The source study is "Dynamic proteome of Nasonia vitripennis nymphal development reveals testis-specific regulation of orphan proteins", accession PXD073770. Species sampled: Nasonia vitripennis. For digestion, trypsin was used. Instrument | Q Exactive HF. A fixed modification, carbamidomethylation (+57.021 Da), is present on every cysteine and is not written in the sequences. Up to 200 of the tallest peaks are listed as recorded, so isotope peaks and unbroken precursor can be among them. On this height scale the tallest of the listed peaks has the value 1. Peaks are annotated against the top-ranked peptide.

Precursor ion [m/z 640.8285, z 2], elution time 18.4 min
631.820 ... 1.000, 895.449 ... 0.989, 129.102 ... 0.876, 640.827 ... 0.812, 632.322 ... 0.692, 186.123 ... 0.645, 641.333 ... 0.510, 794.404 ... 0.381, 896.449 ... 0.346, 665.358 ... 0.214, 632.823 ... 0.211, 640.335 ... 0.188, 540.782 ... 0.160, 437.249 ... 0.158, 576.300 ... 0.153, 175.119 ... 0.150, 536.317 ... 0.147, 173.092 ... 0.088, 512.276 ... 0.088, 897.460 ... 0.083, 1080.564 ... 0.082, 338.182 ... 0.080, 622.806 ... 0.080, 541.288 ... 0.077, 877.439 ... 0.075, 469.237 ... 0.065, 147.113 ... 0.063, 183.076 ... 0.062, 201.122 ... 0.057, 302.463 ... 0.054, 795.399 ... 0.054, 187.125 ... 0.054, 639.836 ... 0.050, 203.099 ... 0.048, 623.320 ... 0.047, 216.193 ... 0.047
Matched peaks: 173.09 is a2 | 175.12 is y1 | 183.08 is b2-H2O | 186.12 is internal GK | 187.13 is internal GK iso1 | 338.18 is y2 | 437.25 is y3 | 469.24 is b5-H2O | 512.28 is y8²⁺ | 536.32 is y4 | 540.78 is y9²⁺ | 541.29 is y9²⁺ iso1 | 576.30 is y10²⁺ | 631.82 is parent-H2O²⁺ | 632.32 is parent-H2O²⁺ iso1 | 632.82 is parent-H2O²⁺ iso2 | 640.83 is parent²⁺ | 641.33 is parent²⁺ iso1 | 665.36 is y5 | 794.40 is y6 | 877.44 is y7-H2O | 895.45 is y7 | 896.45 is y7 iso1 | 897.46 is y7 iso2 | 1080.56 is y9
Candidates, best first:
1. EAGKTEEVVYR (near certain)
Modifications: none | Molecular formula: C55H89N15O20 | Precursor mass error: +1.3 ppm | Protein: Triosephosphate isomerase (100114064, A0A7M7IUE0) | Residues: 134-144 | Organism: Nasonia vitripennis | Order not shown by the fragments: none